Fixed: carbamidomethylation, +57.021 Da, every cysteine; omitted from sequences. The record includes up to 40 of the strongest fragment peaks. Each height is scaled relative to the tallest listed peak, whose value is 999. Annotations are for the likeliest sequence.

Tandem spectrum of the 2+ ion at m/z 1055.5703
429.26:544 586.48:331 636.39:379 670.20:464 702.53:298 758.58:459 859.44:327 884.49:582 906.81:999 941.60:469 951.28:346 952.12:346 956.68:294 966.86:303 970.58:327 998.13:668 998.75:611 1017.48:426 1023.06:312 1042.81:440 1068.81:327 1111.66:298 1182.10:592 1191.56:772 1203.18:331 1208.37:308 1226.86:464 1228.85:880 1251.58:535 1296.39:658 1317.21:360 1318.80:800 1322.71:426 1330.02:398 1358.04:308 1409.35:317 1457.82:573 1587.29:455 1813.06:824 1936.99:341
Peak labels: 586.48: y5; 884.49: y8 +NAL; 1068.81: y10 +IA; 1228.85: y11 +C; 1358.04: y12 +E; 906.81: y16 2+; 1042.81: b9; 1226.86: b11 +IA; 636.39: b6-H2O
Top candidate: GKLPEEVECIANALQLLGR (90%)
PTMs: only the fixed ones | Chemical formula: C91H156N26O29S | Monoisotopic mass: 2109.1252 Da | Mass error: +0.4 ppm | Bonds covered: 6 of 18 | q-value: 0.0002 | Source protein: Uncharacterized protein (Tb10.70.6170, Q38C69) | Protein's organism: Trypanosoma brucei | Observed mass: 2109.126 Da

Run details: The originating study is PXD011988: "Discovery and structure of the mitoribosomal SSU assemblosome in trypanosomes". Organism: Trypanosoma brucei brucei TREU927. Sample details: strain: TREU927; material: affinity-purified mitoribosomal small subunit assembly intermediate. Protease: trypsin. Data acquired on LTQ Orbitrap Elite. Fragment tolerance: 0.5 m/z.